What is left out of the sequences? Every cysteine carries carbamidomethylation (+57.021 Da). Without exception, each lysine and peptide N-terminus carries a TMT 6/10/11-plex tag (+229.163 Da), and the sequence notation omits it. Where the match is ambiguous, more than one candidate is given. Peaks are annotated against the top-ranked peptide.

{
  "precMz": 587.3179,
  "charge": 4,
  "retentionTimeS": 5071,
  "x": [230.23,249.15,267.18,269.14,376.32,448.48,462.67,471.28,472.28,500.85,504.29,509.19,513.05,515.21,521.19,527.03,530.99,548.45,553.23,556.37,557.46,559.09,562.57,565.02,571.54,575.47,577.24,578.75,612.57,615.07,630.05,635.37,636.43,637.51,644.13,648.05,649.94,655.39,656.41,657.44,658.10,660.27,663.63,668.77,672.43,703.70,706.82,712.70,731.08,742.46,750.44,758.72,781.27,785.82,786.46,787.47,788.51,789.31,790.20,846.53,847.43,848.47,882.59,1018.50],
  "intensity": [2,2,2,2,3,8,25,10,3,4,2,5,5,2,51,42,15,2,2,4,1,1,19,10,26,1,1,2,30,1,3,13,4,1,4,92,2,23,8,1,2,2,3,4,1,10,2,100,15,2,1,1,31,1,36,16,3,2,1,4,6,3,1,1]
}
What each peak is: y1+ 376.32, b7++ 462.67, b3+ 471.28, b3+ isotope 472.28, y11+++ 521.19, b8++ 527.03, y7++ 530.99, a4+ 556.37, b9++ 562.57, b14+++ 571.54, y8++ 612.57, y3+ 635.37, y3+ isotope 636.43, y9++ 648.05, b5+ 655.39, b5+ isotope 656.41, y10++ 712.70, y11++ 781.27, b6+ 786.46, b6+ isotope 787.47, y12++ 846.53, y5+ 847.43, y5+ isotope 848.47
First choice: LGAIAMHEAYGRPDMQK
Certainty: 99%
Modifications: only the fixed ones
Molecular formula: C97[13C]8H170N26[15N]2O28S2
Precursor mass error: +1.5 ppm
Explained intensity: 82%
Cleavages seen: 10 of 16
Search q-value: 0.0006
Source protein: FERM domain-containing protein (PAPYR_3103, A0ABQ8UT07)
Location: 115-131
Precursor neutral mass: 2345.242 Da
Residues whose order the peaks leave open: L1-A3, I4-A5, G11-R12, P13-D14, M15-Q16

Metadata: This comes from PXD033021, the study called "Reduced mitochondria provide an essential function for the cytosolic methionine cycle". Organism: Paratrimastix pyriformis. Sample details: material: cells; tmt channels: differential centrifugation subcellular fractions (LOPIT). Digestion enzyme: trypsin. How were the spectra acquired? On Orbitrap Fusion, using CID. MS2 resolution: low (0.5 m/z tolerance).